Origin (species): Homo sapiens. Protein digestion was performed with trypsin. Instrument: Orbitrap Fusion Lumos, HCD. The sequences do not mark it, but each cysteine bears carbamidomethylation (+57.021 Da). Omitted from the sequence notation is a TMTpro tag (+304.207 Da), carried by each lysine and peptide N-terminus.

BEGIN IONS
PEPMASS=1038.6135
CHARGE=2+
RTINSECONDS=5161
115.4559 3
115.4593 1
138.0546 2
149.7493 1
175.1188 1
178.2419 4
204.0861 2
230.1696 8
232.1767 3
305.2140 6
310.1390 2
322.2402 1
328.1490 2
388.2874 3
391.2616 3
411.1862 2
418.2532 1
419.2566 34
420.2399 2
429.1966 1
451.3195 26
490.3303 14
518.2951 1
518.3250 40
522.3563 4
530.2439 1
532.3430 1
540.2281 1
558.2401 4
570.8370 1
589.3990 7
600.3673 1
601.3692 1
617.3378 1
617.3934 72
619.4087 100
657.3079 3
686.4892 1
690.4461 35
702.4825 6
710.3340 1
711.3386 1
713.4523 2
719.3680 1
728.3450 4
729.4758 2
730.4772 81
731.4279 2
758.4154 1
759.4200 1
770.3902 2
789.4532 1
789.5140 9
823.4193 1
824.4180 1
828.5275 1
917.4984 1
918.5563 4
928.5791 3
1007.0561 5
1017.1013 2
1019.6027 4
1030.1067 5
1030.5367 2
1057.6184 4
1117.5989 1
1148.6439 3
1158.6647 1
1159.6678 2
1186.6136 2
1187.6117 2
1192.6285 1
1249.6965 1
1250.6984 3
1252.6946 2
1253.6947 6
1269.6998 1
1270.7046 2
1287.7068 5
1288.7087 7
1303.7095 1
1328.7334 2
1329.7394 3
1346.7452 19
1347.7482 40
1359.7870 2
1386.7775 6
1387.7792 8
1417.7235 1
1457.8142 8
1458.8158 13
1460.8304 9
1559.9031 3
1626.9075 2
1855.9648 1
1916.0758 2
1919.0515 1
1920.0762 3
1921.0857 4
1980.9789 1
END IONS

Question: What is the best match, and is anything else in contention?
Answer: NVVLPTETEVAPAK - 0.99

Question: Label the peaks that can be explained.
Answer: 451.3195 = y1, 522.3563 = y2, 619.4087 = y3, 690.4461 = y4, 789.5140 = y5, 918.5563 = y6, 1019.6027 = y7, 1148.6439 = y8, 1249.6965 = y9, 1346.7452 = y10, 419.2566 = b1, 518.3250 = b2, 617.3934 = b3, 730.4772 = b4, 928.5791 = b6, 1057.6184 = b7, 1158.6647 = b8, 1287.7068 = b9, 1386.7775 = b10, 1457.8142 = b11, 1328.7334 = y10-H2O, 600.3673 = b3-NH3, 713.4523 = b4-NH3, 1269.6998 = b9-H2O, 391.2616 = a1, 490.3303 = a2, 589.3990 = a3, 702.4825 = a4, 1030.1067 = precursor-NH3++, 310.1390 = int. PTE-H2O, 328.1490 = int. PTE, 429.1966 = int. PTET, 558.2401 = int. PTETE, 657.3079 = int. PTETEV, 305.2140 = intact tag, 1270.7046 = b9-H2O 13C, 1288.7087 = b9 13C, 1387.7792 = b10 13C, 1458.8158 = b11 13C

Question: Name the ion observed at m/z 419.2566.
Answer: The annotation at m/z 419.2566 is b1, which stands for the first residue (N), charge 1+.